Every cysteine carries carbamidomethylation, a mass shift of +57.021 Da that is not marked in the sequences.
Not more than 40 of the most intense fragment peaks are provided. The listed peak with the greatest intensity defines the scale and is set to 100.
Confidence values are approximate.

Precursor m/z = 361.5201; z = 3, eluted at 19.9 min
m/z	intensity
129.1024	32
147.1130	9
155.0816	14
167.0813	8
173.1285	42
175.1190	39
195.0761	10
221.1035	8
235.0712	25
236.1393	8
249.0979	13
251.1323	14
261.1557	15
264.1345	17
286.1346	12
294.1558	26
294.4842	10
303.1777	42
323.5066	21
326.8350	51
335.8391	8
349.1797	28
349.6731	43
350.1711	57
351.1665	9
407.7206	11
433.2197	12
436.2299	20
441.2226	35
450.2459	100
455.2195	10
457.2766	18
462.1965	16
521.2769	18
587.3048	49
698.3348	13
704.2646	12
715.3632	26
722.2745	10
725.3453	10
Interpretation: NPGVQHFQR
Reliability: 0.99
Competing matches: none
Modified residues: none | Theoretical neutral mass: 1081.5417 Da | Mass error: -3.0 ppm | Share of listed intensity explained: 47% | From protein: LHFPL tetraspan subfamily member 2 protein (LHFPL2, Q6ZUX7) | Location: 70-78 | Species: Homo sapiens | Measured neutral mass: 1081.538 Da
Fragment matches: {"175.1190": "y1", "303.1777": "y2", "450.2459": "y3", "587.3048": "y4", "294.1558": "y4 2+", "715.3632": "y5", "407.7206": "y6 2+", "436.2299": "y7 2+", "323.5066": "y8 3+", "433.2197": "y3-NH3", "698.3348": "y5-NH3", "349.6731": "y5-NH3 2+", "195.0761": "b2-NH3", "351.1665": "b4-NH3", "155.0816": "PG internal"}

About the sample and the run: Organism: Homo sapiens. Sample conditions: material: lens fiber cells; extract: urea-insoluble fraction. Proteins were subjected to digestion with trypsin. These are HCD spectra acquired on Q Exactive.